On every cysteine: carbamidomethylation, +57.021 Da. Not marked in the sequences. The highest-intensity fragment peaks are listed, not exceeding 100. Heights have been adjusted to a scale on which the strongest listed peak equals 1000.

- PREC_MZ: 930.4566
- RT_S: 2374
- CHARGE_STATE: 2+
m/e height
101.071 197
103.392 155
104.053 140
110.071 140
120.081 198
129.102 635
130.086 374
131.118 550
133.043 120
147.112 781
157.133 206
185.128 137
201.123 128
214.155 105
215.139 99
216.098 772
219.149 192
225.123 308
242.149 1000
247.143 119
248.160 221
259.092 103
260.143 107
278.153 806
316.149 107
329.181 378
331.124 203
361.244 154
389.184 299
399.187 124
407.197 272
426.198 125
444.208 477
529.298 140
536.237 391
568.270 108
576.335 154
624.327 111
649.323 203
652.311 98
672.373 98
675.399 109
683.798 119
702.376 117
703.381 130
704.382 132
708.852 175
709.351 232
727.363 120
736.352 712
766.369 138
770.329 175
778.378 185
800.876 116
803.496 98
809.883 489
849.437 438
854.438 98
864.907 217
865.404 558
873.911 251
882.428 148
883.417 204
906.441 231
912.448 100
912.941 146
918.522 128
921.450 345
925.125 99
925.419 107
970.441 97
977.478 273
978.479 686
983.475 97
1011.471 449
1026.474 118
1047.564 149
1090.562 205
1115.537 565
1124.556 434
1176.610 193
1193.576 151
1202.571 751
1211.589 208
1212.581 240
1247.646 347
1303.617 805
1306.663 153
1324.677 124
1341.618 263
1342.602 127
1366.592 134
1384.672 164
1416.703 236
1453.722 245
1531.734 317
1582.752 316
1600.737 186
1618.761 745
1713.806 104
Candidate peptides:
  IQSDLTSHEISLEEMK - 99%
Modifications: none | Chemical formula: C78H130N20O30S | Precursor mass error: +0.2 ppm | Intensity explained: 72% | Backbone bonds with an ion: 15 of 15
Ions assigned: 101.071 (Q immonium), 104.053 (M immonium), 110.071 (H immonium), 129.102 (y1-H2O), 130.086 (y1-NH3), 147.112 (y1), 201.123 (int. IS), 214.155 (a2), 215.139 (int. LT), 216.098 (int. QS), 225.123 (b2-NH3), 242.149 (b2), 259.092 (int. EE), 260.143 (y2-H2O), 278.153 (y2), 316.149 (int. SDL), 329.181 (b3), 331.124 (int. QSD), 389.184 (y3-H2O), 407.197 (y3), 426.198 (b4-H2O), 444.208 (b4), 536.237 (y4), 649.323 (y5), 652.311 (y11 2+), 708.852 (y12 2+), 709.351 (y12 2+ isotope), 727.363 (b13 2+), 736.352 (y6), 766.369 (y13 2+), 800.876 (y14-H2O 2+), 809.883 (y14 2+), 849.437 (y7), 854.438 (a8), 864.907 (y15-H2O 2+), 865.404 (b8-NH3), 873.911 (y15 2+), 882.428 (b8), 921.450 (precursor-H2O 2+), 978.479 (y8), 983.475 (a9), 1011.471 (b9), 1115.537 (y9), 1124.556 (b10), 1193.576 (b11-H2O), 1202.571 (y10), 1211.589 (b11), 1303.617 (y11), 1306.663 (b12-H2O), 1324.677 (b12), 1416.703 (y12), 1453.722 (b13), 1531.734 (y13), 1582.752 (b14), 1600.737 (y14-H2O), 1618.761 (y14), 1713.806 (b15)

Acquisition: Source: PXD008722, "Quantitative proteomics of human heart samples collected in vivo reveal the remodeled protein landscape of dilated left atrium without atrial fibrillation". The sample was sourced from Homo sapiens. Sample details: material: right atrium biopsy; clinical group: mitral valve regurgitation; fraction: 2. Digestion protease: trypsin. Instrument: Q Exactive, HCD.